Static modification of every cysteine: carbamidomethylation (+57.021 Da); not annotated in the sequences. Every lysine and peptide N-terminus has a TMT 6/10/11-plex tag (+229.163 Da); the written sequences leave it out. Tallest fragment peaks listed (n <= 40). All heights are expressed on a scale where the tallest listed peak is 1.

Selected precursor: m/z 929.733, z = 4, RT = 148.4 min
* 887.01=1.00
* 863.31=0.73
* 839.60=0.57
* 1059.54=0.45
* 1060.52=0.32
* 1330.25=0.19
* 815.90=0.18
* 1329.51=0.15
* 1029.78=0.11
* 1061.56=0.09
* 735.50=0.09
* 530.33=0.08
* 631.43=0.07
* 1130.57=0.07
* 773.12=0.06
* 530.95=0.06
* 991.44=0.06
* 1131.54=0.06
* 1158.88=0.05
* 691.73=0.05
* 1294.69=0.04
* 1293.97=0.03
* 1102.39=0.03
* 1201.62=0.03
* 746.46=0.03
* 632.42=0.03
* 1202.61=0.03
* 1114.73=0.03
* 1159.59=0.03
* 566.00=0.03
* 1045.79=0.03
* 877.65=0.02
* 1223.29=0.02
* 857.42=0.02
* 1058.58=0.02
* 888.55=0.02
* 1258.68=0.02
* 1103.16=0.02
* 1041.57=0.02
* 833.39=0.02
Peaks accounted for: 530.33 [y8²⁺], 566.00 [y9²⁺], 631.43 [y4], 632.42 [y4+i], 735.50 [b18³⁺], 746.46 [y5], 815.90 [b20³⁺], 857.42 [y6-H2O], 863.31 [y15²⁺], 1045.79 [b17²⁺], 1059.54 [y8], 1060.52 [y8+i], 1130.57 [y9], 1131.54 [y9+i], 1158.88 [b19²⁺], 1201.62 [y10], 1202.61 [y10+i], 1329.51 [b23²⁺]
Potential peptides:
  DHCVQHLPDGSVTVESVLLQAAAPSEDPGTK (0.90)
Molecular formula: C154[13C]8H261N41[15N]2O54S | Cleavages seen: 10 of 30 | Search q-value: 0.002 | Protein match: Integrator complex subunit 11 (INTS11, Q5TA45) | Taxon: Homo sapiens

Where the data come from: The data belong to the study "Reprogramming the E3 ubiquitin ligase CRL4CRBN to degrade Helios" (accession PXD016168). Sample source (organism): Homo sapiens. Recorded for this sample: run type: fraction series; strain: Jurkat; material: cells; health: T-cell acute lymphoblastic leukemia cell line; time: 4 hours; tmt channels: vehicle (DMSO) x3, ALV1 1 µM, ALV2 1 µM; fraction: 2. The digestion used trypsin. Peptides were fragmented with CID and the spectra were recorded on Orbitrap Fusion Lumos. MS2 resolution: low (0.5 m/z tolerance).